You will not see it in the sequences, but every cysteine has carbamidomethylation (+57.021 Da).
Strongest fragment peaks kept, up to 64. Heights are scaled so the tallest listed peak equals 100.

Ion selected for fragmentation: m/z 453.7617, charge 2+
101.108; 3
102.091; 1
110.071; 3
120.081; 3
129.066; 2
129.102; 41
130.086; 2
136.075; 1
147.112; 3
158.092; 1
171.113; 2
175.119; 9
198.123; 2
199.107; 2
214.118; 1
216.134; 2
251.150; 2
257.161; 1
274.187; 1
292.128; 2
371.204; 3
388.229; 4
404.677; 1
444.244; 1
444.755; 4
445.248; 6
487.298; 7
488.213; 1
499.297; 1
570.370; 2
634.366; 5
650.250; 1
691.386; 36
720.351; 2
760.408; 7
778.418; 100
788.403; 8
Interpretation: KSGFVNVR (99%)
Molecular formula: C40H67N13O11; Calculated monoisotopic mass: 905.5083 Da; Error: +0.6 ppm; Cleavages seen: 7 of 7; Source protein: Titin (TTN, Q8WZ42); Taxon: Homo sapiens; Residues whose order the peaks leave open: none
Annotated peaks: 175.119 -> y1; 274.187 -> y2; 388.229 -> y3; 487.298 -> y4; 634.366 -> y5; 691.386 -> y6; 778.418 -> y7; 216.134 -> b2; 158.092 -> y1-NH3; 257.161 -> y2-NH3; 371.204 -> y3-NH3; 760.408 -> y7-H2O; 198.123 -> b2-H2O; 199.107 -> b2-NH3; 101.108 -> a1; 444.755 -> p-H2O++; 445.248 -> p-NH3++; 214.118 -> int(VN); 292.128 -> int(SGF); 120.081 -> immonium F

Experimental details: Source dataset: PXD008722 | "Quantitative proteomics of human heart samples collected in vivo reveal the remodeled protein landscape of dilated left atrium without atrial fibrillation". The sample was taken from Homo sapiens. Recorded for this sample: material: right atrium biopsy; clinical group: mitral valve regurgitation; fraction: 9. Proteins were proteolysed with trypsin. Peptides were fragmented with HCD and the spectra were recorded on Q Exactive.